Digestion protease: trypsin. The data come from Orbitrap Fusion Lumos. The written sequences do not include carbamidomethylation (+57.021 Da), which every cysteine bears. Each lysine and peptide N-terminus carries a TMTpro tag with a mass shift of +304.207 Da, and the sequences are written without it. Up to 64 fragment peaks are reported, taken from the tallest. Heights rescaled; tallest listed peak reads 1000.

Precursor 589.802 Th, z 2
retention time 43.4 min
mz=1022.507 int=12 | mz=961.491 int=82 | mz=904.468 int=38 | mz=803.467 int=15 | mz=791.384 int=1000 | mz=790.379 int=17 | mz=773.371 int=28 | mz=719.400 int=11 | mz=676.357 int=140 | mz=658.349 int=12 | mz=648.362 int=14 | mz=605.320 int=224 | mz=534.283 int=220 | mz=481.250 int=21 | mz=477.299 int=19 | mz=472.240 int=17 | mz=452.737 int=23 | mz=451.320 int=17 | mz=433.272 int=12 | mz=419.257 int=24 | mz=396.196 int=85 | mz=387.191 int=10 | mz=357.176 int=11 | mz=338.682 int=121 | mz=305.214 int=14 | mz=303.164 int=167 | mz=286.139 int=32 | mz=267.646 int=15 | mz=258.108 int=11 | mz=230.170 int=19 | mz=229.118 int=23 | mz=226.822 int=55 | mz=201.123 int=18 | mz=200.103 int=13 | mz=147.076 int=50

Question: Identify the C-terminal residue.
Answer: Glycine (G)

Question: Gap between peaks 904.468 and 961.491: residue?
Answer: Measured gap 57.023 versus residue mass 57.021: a match to glycine (G).

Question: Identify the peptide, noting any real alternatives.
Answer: NDAADLGAAG
Conf.: 0.99

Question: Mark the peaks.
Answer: {"y2": 147.08, "y3-H2O": 200.10, "internal-DL-CO": 201.12, "internal-DL": 229.12, "internal-DAA": 258.11, "internal-DLG": 286.14, "cleaved tag": 305.21, "internal-ADLG": 357.18, "b1": 419.26, "b2": 534.28, "b3": 605.32, "a4": 648.36, "b4-H2O": 658.35, "b4": 676.36, "b5-H2O": 773.37, "b5": 791.38, "b6": 904.47, "b7": 961.49}

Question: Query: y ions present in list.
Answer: y2.